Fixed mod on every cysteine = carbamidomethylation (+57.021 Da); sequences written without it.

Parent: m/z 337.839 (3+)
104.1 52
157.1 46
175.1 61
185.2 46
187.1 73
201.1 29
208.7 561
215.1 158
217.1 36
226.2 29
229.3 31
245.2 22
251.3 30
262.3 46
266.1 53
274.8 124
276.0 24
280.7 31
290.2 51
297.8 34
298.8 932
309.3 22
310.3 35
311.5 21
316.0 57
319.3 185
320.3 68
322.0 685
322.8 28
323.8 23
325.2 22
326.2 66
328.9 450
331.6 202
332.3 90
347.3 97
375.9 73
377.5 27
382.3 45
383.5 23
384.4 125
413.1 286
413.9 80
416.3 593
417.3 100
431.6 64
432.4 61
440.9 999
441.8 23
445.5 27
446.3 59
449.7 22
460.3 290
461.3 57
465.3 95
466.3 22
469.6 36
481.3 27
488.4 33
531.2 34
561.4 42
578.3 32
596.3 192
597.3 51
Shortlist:
  MLHVDPGSR - 99%
Mods: none
Elemental formula: C42H70N14O13S
Matched intensity: 50%
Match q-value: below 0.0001
Order not fixed by the main ion series: none
Marked peaks: {"y8++": 440.9, "b5++": 298.8, "y4": 416.3, "y4++": 208.7, "b5": 596.3, "y3": 319.3, "y7++": 384.4, "y4 isotope": 417.3, "b6++": 347.3, "y1": 175.1, "b5 isotope": 597.3, "y2": 262.3, "b3": 382.3, "y5": 531.2, "b4": 481.3}

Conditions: The sample is from Magallana gigas. Sample details: material: gill mitochondria; extract: phosphoprotein-enriched mitochondrial proteins. Enzymatic digestion was performed using trypsin. The fragment scans are low resolution (about ±0.5 m/z).